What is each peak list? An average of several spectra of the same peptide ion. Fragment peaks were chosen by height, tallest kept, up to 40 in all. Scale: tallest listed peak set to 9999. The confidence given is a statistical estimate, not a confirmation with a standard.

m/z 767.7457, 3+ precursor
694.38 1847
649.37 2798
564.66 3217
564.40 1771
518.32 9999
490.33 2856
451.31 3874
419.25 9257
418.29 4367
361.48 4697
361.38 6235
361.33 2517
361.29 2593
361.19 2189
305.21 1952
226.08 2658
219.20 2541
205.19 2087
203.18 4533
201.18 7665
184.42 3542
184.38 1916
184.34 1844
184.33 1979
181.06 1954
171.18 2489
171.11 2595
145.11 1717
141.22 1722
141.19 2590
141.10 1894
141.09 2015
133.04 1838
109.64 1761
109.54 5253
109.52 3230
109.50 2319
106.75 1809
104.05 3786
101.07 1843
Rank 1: [+304.2054]-NVMENC[+57.0215]IENMVVLK[+304.2054]
Posterior probability: 90%
Alternative assignments: -
Formula: C84[13C]14H169N25[15N]2O29S3
Explained intensity: 30%
Bond coverage: 5 of 13
Source protein: Glutamate decarboxylase 2 (GAD2, Q42472)
Explained peaks:
694.38 1847 none
649.37 2798 b3+
564.66 3217 none
564.40 1771 y2+
518.32 9999 b2+
490.33 2856 a2+
451.31 3874 y1+
419.25 9257 b1+
418.29 4367 none
361.48 4697 none
361.38 6235 none
361.33 2517 none
361.29 2593 none
361.19 2189 none
305.21 1952 tag ion
226.08 2658 none
219.20 2541 none
205.19 2087 none
203.18 4533 none
201.18 7665 none
184.42 3542 none
184.38 1916 none
184.34 1844 none
184.33 1979 none
181.06 1954 none
171.18 2489 none
171.11 2595 none
145.11 1717 none
141.22 1722 none
141.19 2590 none
141.10 1894 none
141.09 2015 none
133.04 1838 immonium C(cam)
109.64 1761 none
109.54 5253 none
109.52 3230 none
109.50 2319 none
106.75 1809 none
104.05 3786 immonium M
101.07 1843 none

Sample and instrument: Organism of origin: Arabidopsis thaliana. Acquired with HCD fragmentation.